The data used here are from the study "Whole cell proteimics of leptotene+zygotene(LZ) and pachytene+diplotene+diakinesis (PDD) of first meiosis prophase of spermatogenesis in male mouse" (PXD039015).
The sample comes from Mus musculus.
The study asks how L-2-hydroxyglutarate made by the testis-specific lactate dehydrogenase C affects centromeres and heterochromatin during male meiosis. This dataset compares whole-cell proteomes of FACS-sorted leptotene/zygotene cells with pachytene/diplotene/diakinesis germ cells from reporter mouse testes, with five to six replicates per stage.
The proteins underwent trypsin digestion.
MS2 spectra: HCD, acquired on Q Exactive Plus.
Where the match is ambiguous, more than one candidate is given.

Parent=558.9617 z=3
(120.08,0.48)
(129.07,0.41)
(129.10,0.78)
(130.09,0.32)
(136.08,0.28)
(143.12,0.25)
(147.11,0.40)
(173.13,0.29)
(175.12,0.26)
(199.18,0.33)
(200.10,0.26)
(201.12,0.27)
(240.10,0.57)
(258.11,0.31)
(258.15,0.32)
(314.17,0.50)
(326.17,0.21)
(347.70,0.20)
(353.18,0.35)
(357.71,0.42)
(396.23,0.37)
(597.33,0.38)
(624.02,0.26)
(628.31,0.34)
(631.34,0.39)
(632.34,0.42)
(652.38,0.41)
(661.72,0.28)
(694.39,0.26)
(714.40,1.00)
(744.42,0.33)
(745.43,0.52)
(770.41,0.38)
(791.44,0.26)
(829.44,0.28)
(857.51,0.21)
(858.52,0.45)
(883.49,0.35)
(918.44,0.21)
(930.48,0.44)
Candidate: EKGMVTVTDPDLIEK
Confidence: 90%
Elemental formula: C72H123N17O26S
Mass error: +5.2 ppm
Explained intensity: 29%
Bonds covered: 5 of 14
From protein: Ubiquitin-like modifier-activating enzyme 6 (Uba6, Q8C7R4)
Protein's organism: Mus musculus
Order not shown by the fragments: E1-K2, G3-V7, P10-E14
Annotation:
129.10,y1-H2O+
130.09,y1-NH3+
147.11,y1+
258.15,b2+
357.71,y6++
628.31,b6-H2O+
714.40,y6+
829.44,y7+
930.48,y8+